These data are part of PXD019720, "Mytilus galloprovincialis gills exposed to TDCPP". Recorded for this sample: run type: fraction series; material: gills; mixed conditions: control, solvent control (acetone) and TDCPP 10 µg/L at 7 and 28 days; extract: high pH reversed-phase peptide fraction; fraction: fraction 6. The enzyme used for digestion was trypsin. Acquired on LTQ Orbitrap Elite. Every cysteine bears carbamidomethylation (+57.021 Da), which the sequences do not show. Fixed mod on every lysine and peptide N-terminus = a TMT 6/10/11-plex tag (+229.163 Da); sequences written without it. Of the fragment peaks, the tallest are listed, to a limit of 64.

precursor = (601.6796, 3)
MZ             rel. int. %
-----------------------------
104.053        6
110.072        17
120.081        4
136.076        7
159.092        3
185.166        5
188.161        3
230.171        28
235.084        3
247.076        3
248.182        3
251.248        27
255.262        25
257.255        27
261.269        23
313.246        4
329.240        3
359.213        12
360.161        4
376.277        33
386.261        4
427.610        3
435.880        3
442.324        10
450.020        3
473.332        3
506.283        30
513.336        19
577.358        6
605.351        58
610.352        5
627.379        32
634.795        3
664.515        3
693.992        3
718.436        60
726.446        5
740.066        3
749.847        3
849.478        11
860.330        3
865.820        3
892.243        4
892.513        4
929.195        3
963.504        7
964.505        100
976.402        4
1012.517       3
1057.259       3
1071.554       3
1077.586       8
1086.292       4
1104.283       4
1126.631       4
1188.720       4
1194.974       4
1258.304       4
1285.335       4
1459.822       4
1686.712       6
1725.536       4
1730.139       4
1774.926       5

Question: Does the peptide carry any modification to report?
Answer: No, none to report.

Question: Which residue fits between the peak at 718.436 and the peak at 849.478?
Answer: The separation is 131.042, consistent with methionine (M) at residue mass 131.040.

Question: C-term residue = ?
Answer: K, that is, lysine.

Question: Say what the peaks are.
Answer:
376.277	y1
513.336	y2
627.379	y3
726.446	y4
359.213	b1
506.283	b2
605.351	b3
718.436	b4
849.478	b5
964.505	b6
1077.586	b7
610.352	y3-NH3
577.358	a3
247.076	int. MD
360.161	int. LMD
104.053	M immonium
110.072	H immonium
120.081	F immonium
230.171	tag ion

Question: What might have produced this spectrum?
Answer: EFVLMDLVNHK
Estimated probability: 99%
Other possibilities: nothing close

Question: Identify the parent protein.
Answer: Stress-activated protein kinase JNK (MGAL_10B091363, A0A8B6EIQ7), residues 72 to 82 (other genes whose proteins hold it: 2).

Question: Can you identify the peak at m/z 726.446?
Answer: The m/z 726.446 peak is y4, meaning the last 4 residues (VNHK), charge 1+.